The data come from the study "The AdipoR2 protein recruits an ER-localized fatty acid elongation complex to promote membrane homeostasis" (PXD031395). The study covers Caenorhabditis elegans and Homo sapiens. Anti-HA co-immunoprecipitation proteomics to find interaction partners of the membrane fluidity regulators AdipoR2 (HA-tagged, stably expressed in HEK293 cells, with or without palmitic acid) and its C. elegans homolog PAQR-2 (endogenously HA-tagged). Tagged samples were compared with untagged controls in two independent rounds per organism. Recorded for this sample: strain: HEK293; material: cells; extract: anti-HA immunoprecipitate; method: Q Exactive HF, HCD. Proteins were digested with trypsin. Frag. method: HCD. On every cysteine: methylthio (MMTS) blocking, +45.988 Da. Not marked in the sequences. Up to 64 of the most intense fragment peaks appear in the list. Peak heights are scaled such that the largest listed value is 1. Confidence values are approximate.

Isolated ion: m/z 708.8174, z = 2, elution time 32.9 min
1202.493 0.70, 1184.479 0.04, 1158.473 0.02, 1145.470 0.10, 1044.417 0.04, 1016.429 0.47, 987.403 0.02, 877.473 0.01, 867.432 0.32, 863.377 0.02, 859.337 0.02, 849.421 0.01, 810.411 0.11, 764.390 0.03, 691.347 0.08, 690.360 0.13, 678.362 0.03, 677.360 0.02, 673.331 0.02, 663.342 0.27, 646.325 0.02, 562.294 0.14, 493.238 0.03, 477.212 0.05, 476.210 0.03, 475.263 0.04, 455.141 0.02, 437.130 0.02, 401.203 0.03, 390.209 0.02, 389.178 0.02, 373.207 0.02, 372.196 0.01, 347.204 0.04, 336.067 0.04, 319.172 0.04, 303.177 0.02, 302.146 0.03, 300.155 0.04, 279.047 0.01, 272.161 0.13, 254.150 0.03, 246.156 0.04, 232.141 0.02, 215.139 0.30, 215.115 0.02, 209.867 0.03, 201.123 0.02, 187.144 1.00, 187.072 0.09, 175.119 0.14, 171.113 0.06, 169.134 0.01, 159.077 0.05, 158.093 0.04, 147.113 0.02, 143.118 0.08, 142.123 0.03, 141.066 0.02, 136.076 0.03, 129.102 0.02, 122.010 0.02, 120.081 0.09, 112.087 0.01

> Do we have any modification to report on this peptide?
No.

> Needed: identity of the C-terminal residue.
Arginine (R).

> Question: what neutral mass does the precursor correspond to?
1415.620 Da, found by subtracting 1.00728 from the m/z and multiplying the difference by 2.

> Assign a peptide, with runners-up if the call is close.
{"TLGECGFTSQTAR": "firm, 99%"}

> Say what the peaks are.
112.087 -> R-17 immonium; 120.081 -> F immonium; 143.118 -> int. LG-28; 158.093 -> y1-17; 159.077 -> int. GE-28; 171.113 -> int. LG; 175.119 -> y1; 187.072 -> int. GE; 187.144 -> a2; 215.139 -> b2; 246.156 -> y2; 254.150 -> b3-18; 272.161 -> b3; 279.047 -> int. EC; 300.155 -> int. LGE; 336.067 -> int. GEC; 347.204 -> y3; 373.207 -> a4; 401.203 -> b4; 455.141 -> int. CGFT; 475.263 -> y4; 562.294 -> y5; 663.342 -> y6; 810.411 -> y7; 849.421 -> y8-18; 867.432 -> y8; 1016.429 -> y9; 1145.470 -> y10; 1184.479 -> y11-18; 1202.493 -> y11